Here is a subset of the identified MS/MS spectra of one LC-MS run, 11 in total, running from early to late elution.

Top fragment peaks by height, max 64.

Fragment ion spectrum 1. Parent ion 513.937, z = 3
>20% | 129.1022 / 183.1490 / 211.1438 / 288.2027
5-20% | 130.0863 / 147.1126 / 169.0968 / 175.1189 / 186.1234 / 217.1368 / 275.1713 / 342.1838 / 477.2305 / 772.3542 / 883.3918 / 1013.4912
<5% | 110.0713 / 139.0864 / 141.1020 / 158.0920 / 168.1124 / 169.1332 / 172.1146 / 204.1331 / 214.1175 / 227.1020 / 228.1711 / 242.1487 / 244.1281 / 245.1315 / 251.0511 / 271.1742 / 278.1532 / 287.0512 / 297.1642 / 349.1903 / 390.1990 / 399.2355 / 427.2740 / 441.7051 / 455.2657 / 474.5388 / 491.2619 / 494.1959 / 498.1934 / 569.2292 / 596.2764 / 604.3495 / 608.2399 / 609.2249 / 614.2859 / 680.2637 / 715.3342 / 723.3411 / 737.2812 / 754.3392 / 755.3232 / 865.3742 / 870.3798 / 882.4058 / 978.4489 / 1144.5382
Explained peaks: y1-18 = 129.1022 | b2 = 186.1234 | y9-17 = 883.3918 | int. PLM = 342.1838 | y3 = 275.1713 | y8 = 772.3542 | y5 = 477.2305 | b2-17 = 169.0968 | y1 = 147.1126 | y1-17 = 130.0863 | y10 = 1013.4912 | imm(H) = 110.0713 | y6 = 614.2859 | y2 = 204.1331 | y9-18(2+) = 441.7051 | y6-18 = 596.2764 | y11 = 1144.5382 | y8-18 = 754.3392 | y9-18 = 882.4058 | int. PLMI = 455.2657 | y4 = 390.1990 | y8-17 = 755.3232 | y7 = 715.3342 | b2-18 = 168.1124
ID: GKPLMIQGTHSDAGK, 99%
Protein's organism: Priestia megaterium; Neutral mass: 1538.789 Da

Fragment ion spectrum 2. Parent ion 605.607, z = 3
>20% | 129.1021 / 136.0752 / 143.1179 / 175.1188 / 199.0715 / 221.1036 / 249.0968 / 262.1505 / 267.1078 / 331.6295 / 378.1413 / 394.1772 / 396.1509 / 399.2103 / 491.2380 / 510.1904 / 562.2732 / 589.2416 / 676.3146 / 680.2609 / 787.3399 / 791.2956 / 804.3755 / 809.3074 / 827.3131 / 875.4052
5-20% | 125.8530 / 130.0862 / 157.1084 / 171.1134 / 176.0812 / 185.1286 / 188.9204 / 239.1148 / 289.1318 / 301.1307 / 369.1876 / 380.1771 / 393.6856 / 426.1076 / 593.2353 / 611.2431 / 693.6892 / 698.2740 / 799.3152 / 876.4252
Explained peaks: b7 = 827.3131 | y1 = 175.1188 | b2 = 267.1078 | y5 = 676.3146 | y7 = 875.4052 | y2 = 262.1505 | y4 = 562.2732 | b3-18 = 378.1413 | y3 = 399.2103 | y6 = 804.3755 | b7-18 = 809.3074 | b3 = 396.1509 | y6-17(2+) = 394.1772 | b2-18 = 249.0968 | imm(Y) = 136.0752 | b6-18 = 680.2609 | b4 = 510.1904 | y6-17 = 787.3399 | a2 = 239.1148 | b5 = 611.2431 | y6-18(2+) = 393.6856 | b5-18 = 593.2353 | int. YH = 301.1307 | a7 = 799.3152 | b6 = 698.2740 | y1-18 = 157.1084 | int. LA = 185.1286
ID: HEENTSELAQNYHSR, 99%
Protein's organism: Priestia megaterium; Neutral mass: 1813.799 Da

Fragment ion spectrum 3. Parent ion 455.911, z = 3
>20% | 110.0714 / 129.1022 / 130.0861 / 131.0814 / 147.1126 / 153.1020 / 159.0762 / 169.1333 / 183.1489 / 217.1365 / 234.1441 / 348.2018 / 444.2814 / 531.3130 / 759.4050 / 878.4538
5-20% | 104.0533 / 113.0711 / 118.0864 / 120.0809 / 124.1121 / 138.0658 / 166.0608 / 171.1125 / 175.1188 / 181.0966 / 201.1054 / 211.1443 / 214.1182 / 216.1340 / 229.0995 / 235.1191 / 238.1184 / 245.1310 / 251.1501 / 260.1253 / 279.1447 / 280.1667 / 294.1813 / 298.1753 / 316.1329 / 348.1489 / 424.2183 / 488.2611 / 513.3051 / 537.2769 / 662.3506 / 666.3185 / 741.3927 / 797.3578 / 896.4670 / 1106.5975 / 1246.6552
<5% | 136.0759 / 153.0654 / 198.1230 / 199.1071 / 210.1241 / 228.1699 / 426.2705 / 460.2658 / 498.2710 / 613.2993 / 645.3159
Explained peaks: imm(H) = 110.0714 | y7 = 759.4050 | y1-18 = 129.1022 | y4 = 444.2814 | b2 = 159.0762 | y2 = 234.1441 | y5 = 531.3130 | a2 = 131.0814 | y1 = 147.1126 | y1-17 = 130.0861 | int. PI-28 = 183.1489 | int. PIH = 348.2018 | y8-18 = 878.4538 | y8 = 896.4670 | y6 = 662.3506 | y2-18 = 216.1340 | int. SPL = 298.1753 | int. IH = 251.1501 | int. PMS = 316.1329 | int. TP-18 = 181.0966 | b3 = 260.1253 | int. PM-28 = 201.1054 | y10 = 1106.5975 | int. HP = 235.1191 | int. PM = 229.0995 | y5-18 = 513.3051 | int. PI = 211.1443 | int. SPL-18 = 280.1667 | int. TP-28 = 171.1125 | imm(M) = 104.0533 | y7-18 = 741.3927 | y12-18 = 1246.6552 | int. TP = 199.1071 | y4-18 = 426.2705 | int. PMSPLS = 613.2993
ID: TGTPIHPMSPLSK, 99%
Protein's organism: Priestia megaterium; Neutral mass: 1364.711 Da

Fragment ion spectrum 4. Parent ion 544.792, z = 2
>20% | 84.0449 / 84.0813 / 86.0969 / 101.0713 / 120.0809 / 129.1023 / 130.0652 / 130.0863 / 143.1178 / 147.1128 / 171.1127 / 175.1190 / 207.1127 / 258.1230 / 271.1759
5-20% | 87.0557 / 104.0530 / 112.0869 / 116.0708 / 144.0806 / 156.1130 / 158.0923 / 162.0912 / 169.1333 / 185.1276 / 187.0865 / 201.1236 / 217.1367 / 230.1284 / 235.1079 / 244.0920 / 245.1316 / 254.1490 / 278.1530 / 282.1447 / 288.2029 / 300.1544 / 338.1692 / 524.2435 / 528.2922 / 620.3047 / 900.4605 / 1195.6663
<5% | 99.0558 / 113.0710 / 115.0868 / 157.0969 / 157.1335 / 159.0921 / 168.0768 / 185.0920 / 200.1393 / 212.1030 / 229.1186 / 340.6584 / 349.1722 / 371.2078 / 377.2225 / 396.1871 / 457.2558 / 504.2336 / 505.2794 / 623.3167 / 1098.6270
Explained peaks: imm(L/I) = 86.0969 | a2 = 143.1178 | imm(Q) = 101.0713 | a3 = 271.1759 | y1-18 = 129.1023 | imm(Q-17) = 84.0449 | y1-17 = 130.0863 | imm(K-17) = 84.0813 | y1 = 147.1128 | b2 = 171.1127 | y2 = 278.1530 | imm(M) = 104.0530 | y8-18 = 900.4605 | b3-17 = 282.1447 | y5 = 620.3047 | y3 = 377.2225 | y4 = 505.2794
ID: GLQGLDQVMK, 99%
Protein's organism: Priestia megaterium; Neutral mass: 1087.569 Da

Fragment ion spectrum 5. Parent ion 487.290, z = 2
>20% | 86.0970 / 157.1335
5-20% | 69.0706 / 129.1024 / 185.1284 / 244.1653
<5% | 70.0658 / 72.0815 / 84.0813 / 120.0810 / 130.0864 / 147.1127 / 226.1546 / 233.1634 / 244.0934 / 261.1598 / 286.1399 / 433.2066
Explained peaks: imm(L/I) = 86.0970 | a2 = 157.1335 | y2 = 244.1653 | b2 = 185.1284 | y1-18 = 129.1024 | imm(K-17) = 84.0813 | imm(P) = 70.0658 | int. GDI = 286.1399 | y1 = 147.1127 | y2-18 = 226.1546 | imm(F) = 120.0810 | int. IF = 261.1598 | int. AGD = 244.0934 | int. IF-28 = 233.1634 | int. GDIF = 433.2066 | y1-17 = 130.0864
ID: IAGDIFIPK, 90%
Protein's organism: Priestia megaterium; Neutral mass: 972.565 Da

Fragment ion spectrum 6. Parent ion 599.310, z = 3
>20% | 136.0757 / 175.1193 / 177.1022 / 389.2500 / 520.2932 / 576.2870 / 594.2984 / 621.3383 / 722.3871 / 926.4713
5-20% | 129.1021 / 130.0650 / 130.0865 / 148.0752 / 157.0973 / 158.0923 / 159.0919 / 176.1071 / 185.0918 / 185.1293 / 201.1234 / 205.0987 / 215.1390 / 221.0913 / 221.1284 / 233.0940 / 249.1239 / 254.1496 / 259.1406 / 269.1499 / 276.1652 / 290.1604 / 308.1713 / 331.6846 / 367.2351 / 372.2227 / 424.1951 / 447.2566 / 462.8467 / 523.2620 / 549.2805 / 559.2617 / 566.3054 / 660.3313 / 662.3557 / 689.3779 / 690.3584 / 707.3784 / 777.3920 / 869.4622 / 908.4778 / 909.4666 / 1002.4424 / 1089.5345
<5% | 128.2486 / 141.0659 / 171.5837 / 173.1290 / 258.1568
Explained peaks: imm(Y) = 136.0757 | y6 = 722.3871 | y8 = 926.4713 | y5 = 621.3383 | y1 = 175.1193 | b6 = 594.2984 | y4 = 520.2932 | b6-18 = 576.2870 | y3 = 389.2500 | int. GF-28 = 177.1022 | y2 = 276.1652 | b7-17 = 690.3584 | y1-17 = 158.0923 | b3-18 = 290.1604 | b7-18 = 689.3779 | y9 = 1089.5345 | b9-18 = 909.4666 | b7 = 707.3784 | a6 = 566.3054 | y8-18 = 908.4778 | int. AI = 185.1293 | int. GF = 205.0987 | y7 = 869.4622 | y2-17 = 259.1406 | int. FT = 249.1239 | b3 = 308.1713 | int. TM = 233.0940 | int. YG = 221.0913 | b5 = 523.2620 | y3-17 = 372.2227 | int. LT = 215.1390 | int. FT-28 = 221.1284 | int. HTNA = 424.1951 | y2-18 = 258.1568
ID: GIHTNAIYGFTTMLTR, 99%
Protein's organism: Priestia megaterium; Neutral mass: 1794.908 Da

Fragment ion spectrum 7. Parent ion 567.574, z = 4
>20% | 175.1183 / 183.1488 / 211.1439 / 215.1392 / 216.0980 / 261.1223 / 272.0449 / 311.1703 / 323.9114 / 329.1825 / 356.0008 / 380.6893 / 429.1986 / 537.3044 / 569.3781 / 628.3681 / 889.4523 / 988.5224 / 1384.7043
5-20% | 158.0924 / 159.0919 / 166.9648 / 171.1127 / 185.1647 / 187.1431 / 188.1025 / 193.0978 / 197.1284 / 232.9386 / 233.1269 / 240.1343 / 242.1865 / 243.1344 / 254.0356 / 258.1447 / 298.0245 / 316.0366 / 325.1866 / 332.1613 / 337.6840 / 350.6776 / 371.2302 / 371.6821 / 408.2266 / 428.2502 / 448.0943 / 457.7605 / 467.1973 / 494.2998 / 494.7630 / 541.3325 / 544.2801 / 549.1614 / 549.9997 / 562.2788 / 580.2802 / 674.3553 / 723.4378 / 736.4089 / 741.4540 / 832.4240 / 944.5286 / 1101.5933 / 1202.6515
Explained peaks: y8 = 889.4523 | y9 = 988.5224 | int. LNT-18 = 311.1703 | y4 = 537.3044 | int. LNT = 329.1825 | int. GSA = 216.0980 | int. PLN = 325.1866 | b7-18 = 723.4378 | y5 = 674.3553 | y5(2+) = 337.6840 | int. GLS = 258.1447 | b2 = 242.1865 | y7 = 832.4240 | b3 = 371.2302 | y9(2+) = 494.7630 | int. GLS-18 = 240.1343 | y11 = 1202.6515 | int. KELG = 428.2502 | b5 = 541.3325 | b7 = 741.4540 | y10 = 1101.5933
ID: LKELGLSPLNTLVGSAHNLYK, 98%
Protein's organism: Priestia megaterium; Neutral mass: 2266.267 Da

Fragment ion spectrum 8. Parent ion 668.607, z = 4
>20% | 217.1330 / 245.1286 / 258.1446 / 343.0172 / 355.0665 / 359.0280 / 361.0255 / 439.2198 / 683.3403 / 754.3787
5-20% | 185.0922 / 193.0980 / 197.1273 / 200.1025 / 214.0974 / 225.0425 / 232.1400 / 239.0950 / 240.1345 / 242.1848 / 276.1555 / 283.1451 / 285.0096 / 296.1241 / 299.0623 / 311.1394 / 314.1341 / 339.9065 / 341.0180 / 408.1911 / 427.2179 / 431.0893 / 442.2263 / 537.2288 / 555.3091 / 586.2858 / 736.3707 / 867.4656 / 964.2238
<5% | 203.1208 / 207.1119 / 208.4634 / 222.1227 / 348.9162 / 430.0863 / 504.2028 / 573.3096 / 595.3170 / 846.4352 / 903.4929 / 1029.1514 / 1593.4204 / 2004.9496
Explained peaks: y5 = 683.3403 | y6 = 754.3787 | y3 = 439.2198 | y2-18 = 258.1446 | int. PFY = 408.1911 | y4 = 586.2858 | int. PSE = 314.1341 | y7 = 867.4656 | b6 = 736.3707 | int. PSE-18 = 296.1241 | int. PSEI = 427.2179 | y2 = 276.1555 | b5 = 573.3096 | b15(2+) = 846.4352
ID: ALKEMYTTAQIKPSEIIAPFYEK, 90%
Protein's organism: Priestia megaterium; Neutral mass: 2670.399 Da

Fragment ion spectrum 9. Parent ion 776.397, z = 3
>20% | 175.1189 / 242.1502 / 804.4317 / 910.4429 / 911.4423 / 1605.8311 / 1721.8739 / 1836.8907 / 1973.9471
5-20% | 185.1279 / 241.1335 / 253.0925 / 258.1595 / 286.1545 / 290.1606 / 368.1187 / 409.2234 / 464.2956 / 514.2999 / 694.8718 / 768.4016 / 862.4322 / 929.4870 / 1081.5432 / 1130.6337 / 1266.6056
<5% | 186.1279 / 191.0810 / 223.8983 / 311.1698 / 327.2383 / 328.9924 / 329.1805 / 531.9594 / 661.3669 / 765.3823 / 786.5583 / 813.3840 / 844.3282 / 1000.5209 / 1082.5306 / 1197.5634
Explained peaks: y14 = 1605.8311 | y1 = 175.1189 | b3 = 242.1502 | y9 = 1130.6337 | b2 = 185.1279 | y7-17 = 929.4870 | y4 = 514.2999 | int. HDD = 368.1187 | y2-18 = 286.1545 | y8-17 = 1000.5209 | b12 = 1197.5634 | y5 = 661.3669
ID: ALGIHDDAFGAELAERFPLER, 90%
Protein's organism: Priestia megaterium; Neutral mass: 2326.169 Da

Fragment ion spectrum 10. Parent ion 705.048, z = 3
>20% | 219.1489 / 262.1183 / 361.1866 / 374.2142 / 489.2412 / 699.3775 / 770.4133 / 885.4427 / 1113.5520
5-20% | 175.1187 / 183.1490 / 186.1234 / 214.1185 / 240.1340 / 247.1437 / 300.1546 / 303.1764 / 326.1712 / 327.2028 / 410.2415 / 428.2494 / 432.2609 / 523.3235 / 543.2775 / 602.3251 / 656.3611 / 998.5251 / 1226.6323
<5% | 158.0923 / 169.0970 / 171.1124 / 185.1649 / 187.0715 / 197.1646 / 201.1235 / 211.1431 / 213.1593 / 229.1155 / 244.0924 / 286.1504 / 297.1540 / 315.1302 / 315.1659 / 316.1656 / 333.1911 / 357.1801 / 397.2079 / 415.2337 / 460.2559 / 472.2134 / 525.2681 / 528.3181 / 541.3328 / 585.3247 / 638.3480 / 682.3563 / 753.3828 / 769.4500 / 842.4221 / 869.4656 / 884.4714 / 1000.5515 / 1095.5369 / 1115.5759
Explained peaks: y4 = 374.2142 | y7 = 699.3775 | y8 = 770.4133 | b3 = 361.1866 | a2 = 219.1489 | y5 = 489.2412 | y11 = 1113.5520 | y9 = 885.4427 | int. FN = 262.1183 | int. PI-28 = 183.1490 | int. LGEK = 428.2494 | b2 = 247.1437 | int. NV-28 = 186.1234 | y10 = 998.5251 | y12 = 1226.6323 | y6 = 602.3251 | y1 = 175.1187 | int. NV = 214.1185 | int. PID = 326.1712 | a4 = 432.2609 | int. NVL = 327.2028 | int. LGE = 300.1546 | y3 = 303.1764 | b4 = 460.2559 | int. AP = 169.0970 | y8-17 = 753.3828 | y1-17 = 158.0923 | int. PIDAGA = 525.2681 | int. VL = 213.1593 | int. LDAP = 397.2079 | int. PI = 211.1431 | int. GEK = 315.1659 | int. GEK-18 = 297.1540 | y7-17 = 682.3563 | int. GE = 187.0715 | y11-18 = 1095.5369 | int. VL-28 = 185.1649 | y3-17 = 286.1504 | y5-17 = 472.2134 | int. LG = 171.1124 | int. DAG = 244.0924 | a3 = 333.1911 | int. DAGA = 315.1302
ID: VFNVLGEKIDLDAPIDAGAR, 99%
Protein's organism: Priestia megaterium; Neutral mass: 2112.122 Da

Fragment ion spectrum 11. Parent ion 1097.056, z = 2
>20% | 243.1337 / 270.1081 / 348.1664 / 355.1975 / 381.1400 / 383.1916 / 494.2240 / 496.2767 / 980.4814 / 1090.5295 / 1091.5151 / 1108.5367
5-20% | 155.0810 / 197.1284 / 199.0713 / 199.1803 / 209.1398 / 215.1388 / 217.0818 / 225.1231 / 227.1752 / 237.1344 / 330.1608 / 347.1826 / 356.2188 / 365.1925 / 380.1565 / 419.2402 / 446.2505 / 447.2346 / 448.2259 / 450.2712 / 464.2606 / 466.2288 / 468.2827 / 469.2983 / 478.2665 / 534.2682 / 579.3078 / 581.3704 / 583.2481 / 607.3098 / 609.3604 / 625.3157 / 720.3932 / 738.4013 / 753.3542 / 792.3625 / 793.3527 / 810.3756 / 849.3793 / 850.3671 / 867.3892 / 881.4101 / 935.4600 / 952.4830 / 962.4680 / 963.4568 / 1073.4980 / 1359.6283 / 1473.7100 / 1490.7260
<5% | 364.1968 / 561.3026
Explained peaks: int. PGD = 270.1081 | b11 = 1108.5367 | b11-17 = 1091.5151 | int. PGDL = 383.1916 | int. PGDLL = 496.2767 | b10 = 980.4814 | b3-17 = 348.1664 | b11-18 = 1090.5295 | b10-17 = 963.4568 | b14-18 = 1359.6283 | b3 = 365.1925 | y2-18 = 217.0818 | b4-17 = 447.2346 | b8-17 = 793.3527 | int. LIE = 356.2188 | b3-18 = 347.1826 | int. PGDLLI = 609.3604 | b9 = 867.3892 | b9-17 = 850.3671 | b4 = 464.2606 | b5-17 = 534.2682 | b8-18 = 792.3625 | b10-18 = 962.4680 | int. LLIE = 469.2983 | b4-18 = 446.2505 | b15 = 1490.7260 | y3-18 = 330.1608 | b8 = 810.3756 | a10 = 952.4830 | b9-18 = 849.3793 | b15-17 = 1473.7100
ID: QVHVSSGDGIQPGDLLIELES, 90%
Protein's organism: Priestia megaterium; Neutral mass: 2192.097 Da

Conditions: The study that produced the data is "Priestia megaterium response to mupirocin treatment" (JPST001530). The specimen is from Priestia megaterium NBRC 15308 = ATCC 14581. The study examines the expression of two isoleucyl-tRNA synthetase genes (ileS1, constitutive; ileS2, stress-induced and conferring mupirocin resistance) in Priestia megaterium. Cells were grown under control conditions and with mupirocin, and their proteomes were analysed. Experimental condition: strain: NBRC 15308 (ATCC 14581). Digestion of the proteins employed trypsin. Run on Q Exactive.